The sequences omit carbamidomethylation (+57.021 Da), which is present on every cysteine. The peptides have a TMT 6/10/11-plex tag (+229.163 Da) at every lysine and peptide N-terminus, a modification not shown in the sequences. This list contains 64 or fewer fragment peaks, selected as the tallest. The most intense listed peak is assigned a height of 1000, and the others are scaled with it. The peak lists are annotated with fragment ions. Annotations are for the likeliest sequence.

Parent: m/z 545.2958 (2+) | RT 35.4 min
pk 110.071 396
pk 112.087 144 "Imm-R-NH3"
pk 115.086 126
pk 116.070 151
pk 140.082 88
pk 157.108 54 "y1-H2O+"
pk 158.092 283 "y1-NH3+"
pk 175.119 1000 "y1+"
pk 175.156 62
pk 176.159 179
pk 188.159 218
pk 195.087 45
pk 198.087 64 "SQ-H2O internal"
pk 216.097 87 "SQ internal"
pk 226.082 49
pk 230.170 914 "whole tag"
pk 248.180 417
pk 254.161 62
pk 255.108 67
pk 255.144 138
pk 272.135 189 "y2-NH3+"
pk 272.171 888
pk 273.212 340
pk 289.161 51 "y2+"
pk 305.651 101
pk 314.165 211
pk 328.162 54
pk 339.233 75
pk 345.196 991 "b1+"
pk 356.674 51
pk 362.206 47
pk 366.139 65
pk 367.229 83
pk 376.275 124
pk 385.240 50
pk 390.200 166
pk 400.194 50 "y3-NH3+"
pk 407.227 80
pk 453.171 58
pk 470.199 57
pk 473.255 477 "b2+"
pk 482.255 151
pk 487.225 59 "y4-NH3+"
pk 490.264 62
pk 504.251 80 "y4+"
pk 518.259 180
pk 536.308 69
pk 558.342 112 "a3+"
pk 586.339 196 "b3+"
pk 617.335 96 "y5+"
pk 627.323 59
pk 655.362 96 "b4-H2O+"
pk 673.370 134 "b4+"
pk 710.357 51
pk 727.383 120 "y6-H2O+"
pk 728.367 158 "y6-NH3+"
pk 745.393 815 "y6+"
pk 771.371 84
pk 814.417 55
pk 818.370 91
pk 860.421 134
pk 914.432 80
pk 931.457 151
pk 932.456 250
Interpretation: N[Deamidated]QLSQNR
Estimated confidence: 0.99
Mods: deamidation on N1; Chemical formula: C41[13C]4H77N14[15N]O16; Calculated monoisotopic mass: 1088.5777 Da; Mass error: -0.6 ppm; Explained intensity: 51%; Cleavages seen: 6 of 6; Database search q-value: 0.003; Organism: Homo sapiens; Precursor neutral mass: 1088.577 Da; Order not fixed by the main ion series: none

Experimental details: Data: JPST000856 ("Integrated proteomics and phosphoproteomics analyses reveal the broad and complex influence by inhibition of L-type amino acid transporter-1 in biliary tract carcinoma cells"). Organism: Homo sapiens. The sample: strain: KKU-213; material: biliary tract cancer cells; extract: whole proteome. The sample was digested using trypsin. Which instrument? Q Exactive.